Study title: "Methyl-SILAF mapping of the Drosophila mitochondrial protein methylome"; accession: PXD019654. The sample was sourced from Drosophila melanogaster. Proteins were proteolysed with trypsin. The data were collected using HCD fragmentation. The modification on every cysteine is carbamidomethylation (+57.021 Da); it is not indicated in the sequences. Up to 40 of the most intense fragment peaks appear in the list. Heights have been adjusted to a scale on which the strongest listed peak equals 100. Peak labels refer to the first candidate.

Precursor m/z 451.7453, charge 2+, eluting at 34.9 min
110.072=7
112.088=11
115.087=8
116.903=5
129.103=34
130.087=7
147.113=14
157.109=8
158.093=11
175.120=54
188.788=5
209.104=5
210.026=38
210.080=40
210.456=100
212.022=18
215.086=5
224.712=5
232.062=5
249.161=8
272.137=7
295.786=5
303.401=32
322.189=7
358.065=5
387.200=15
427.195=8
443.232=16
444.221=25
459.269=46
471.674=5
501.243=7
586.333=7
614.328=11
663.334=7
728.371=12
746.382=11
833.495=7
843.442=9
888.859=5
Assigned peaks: 112.088 (immonium R-NH3), 157.109 (y1-H2O), 158.093 (y1-NH3), 175.120 (y1), 272.137 (y2-NH3), 427.195 (b4-NH3), 443.232 (prec-NH3++), 444.221 (b4), 459.269 (y4), 501.243 (b5), 586.333 (a6), 614.328 (b6), 728.371 (b7), 746.382 (y7)
Best hit: RTADGINR
Estimated confidence: 99%
Mods: none
Calculated mass: 901.4730 Da
Precursor mass error: +3.4 ppm
Intensity explained: 37%
Bond coverage: 5 of 7
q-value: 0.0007
Protein: Serpin, putative (Spn43Ab, Q9U5W8)
Species: Drosophila melanogaster